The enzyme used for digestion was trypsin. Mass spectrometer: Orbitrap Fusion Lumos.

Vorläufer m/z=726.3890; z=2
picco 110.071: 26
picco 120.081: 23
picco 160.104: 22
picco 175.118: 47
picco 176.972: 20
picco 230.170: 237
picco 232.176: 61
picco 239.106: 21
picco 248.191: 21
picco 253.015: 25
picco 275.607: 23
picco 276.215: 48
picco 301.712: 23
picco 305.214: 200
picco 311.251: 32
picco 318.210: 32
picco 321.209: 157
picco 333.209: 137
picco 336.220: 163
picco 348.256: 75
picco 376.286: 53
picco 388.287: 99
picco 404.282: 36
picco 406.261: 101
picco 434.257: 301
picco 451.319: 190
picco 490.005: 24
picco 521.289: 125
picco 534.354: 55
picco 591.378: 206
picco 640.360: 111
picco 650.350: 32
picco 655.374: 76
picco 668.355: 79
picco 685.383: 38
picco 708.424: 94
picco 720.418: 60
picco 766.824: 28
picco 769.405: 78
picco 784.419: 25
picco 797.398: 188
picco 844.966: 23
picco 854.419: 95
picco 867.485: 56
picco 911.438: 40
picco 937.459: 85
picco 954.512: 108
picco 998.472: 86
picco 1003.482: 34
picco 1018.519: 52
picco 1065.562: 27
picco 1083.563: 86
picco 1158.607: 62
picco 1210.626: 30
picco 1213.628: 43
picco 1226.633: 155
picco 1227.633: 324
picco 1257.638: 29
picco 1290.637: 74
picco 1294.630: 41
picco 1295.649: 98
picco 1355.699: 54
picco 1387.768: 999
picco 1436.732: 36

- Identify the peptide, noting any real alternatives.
  1. (+304.21)-ESFEGM(+15.99)K(+304.21) 99%

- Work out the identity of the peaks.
  * 120.081 = Imm-F
* 305.214 = tag ion
* 406.261 = a(1)
* 434.257 = b(1)
* 451.319 = y(1)
* 521.289 = b(2)
* 534.354 = y(2)-CH4SO
* 591.378 = y(3)-CH4SO
* 640.360 = a(3)
* 650.350 = b(3)-H2O
* 655.374 = y(3)
* 668.355 = b(3)
* 720.418 = y(4)-CH4SO
* 769.405 = a(4)
* 784.419 = y(4)
* 797.398 = b(4)
* 854.419 = b(5)
* 867.485 = y(5)-CH4SO
* 937.459 = b(6)-CH4SO
* 1018.519 = y(6)

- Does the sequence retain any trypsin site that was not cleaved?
  No, none.

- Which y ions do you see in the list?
  y1, y3, y4 and y6.

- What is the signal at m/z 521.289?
  m/z 521.289 = b(2); the first 2 residues (ES), charge 1+.

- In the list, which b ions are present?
  b1, b2, b3, b4 and b5.